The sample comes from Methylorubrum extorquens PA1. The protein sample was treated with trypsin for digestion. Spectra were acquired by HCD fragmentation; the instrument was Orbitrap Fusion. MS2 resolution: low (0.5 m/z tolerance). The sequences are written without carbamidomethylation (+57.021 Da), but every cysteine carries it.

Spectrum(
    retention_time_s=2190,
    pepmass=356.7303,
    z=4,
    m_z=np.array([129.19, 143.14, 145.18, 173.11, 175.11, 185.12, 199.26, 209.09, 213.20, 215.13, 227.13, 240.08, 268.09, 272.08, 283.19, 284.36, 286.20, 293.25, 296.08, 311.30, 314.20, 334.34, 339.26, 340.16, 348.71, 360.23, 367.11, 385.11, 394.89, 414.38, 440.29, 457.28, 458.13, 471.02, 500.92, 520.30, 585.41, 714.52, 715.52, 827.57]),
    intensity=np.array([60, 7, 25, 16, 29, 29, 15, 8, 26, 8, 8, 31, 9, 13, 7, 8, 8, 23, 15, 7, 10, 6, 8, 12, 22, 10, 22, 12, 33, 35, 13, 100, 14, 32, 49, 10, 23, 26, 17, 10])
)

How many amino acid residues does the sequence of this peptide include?
The peptide is 13 residues long.

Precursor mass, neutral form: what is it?
1422.892 Da, which is the difference m/z − 1.00728 multiplied by 4.

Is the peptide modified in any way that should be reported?
No modification to report.

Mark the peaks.
175.11 y1
185.12 a2
213.20 b2
286.20 a3 or y2-NH3
293.25 y5^2+
314.20 b3
348.71 y6-H2O^2+
360.23 y3
385.11 b4
414.38 y7^2+
440.29 y4-NH3
457.28 y4
458.13 y4 iso1
471.02 y8^2+
520.30 y9^2+
585.41 y5
714.52 y6
827.57 y7

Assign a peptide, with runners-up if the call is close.
VLTAVLLEKPGKR, probability 0.99

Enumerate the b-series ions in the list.
b2, b3 and b4.